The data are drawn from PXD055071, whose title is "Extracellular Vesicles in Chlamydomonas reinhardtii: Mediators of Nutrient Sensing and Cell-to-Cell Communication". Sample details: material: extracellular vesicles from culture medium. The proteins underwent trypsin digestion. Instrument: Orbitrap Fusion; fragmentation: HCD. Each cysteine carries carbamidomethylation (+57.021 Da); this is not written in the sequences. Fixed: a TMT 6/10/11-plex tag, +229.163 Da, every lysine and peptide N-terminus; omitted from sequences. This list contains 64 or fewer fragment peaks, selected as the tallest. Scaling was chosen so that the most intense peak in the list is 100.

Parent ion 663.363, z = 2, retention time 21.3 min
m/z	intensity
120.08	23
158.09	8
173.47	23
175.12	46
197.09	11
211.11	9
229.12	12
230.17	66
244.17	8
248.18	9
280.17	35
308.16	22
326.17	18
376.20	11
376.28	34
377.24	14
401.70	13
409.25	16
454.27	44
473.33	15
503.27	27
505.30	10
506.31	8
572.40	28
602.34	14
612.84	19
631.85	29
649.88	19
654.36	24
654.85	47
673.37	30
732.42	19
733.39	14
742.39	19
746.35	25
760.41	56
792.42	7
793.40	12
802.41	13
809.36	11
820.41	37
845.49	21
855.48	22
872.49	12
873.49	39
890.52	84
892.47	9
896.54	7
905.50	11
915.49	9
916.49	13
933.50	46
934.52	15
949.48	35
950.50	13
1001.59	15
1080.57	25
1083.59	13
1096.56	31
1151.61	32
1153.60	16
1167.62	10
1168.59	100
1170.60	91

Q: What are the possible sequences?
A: FQNNSLFAR - 99%

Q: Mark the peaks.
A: y1 (175.12) | y4 (506.31) | y8 (949.48) | b1 (377.24) | b2 (505.30) | b4 (733.39) | b5 (820.41) | b6 (933.50) | b7 (1080.57) | b8 (1151.61) | y1-NH3 (158.09) | y3-NH3 (376.20) | b5-H2O (802.41) | b6-H2O (915.49) | b6-NH3 (916.49) | a5 (792.42) | a6 (905.50) | p-H2O++ (654.36) | p-NH3++ (654.85) | immonium F (120.08) | cleaved tag (230.17)

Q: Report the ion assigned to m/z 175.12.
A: m/z 175.12: y1, the last residue (R), charge 1+.